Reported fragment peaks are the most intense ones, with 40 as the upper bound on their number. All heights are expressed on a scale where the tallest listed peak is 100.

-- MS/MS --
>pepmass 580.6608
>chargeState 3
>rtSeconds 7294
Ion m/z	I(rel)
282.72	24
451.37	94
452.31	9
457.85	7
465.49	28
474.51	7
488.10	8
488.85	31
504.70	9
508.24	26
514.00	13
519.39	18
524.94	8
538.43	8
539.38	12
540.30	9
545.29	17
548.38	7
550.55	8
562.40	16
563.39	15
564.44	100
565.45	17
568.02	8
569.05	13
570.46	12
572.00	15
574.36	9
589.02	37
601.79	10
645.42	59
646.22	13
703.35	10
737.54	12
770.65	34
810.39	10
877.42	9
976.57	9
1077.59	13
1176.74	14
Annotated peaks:
y(1) 451.37
y(2) 564.44
y(2)^2+ 282.72
y(6)^2+ 519.39
y(10)^2+ 770.65
b(6) 703.35
b(9) 1077.59
b(9)^2+ 539.38
b(10) 1176.74
b(10)^2+ 589.02
a(5) 562.40
b(11)^2+ or y(3)-H2O 645.42
y(1) iso1 452.31
y(2) iso1 565.45
Proposed peptide: SLPEYLENMVIK[TMTpro]
Confidence in the match: favoured
Next best: nothing close

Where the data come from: The sample analysed here came from Homo sapiens. Experimental condition: strain: Ramos; material: cells. Digestion was done with trypsin. Fragmentation used: CID. Fragment tolerance: 0.5 m/z.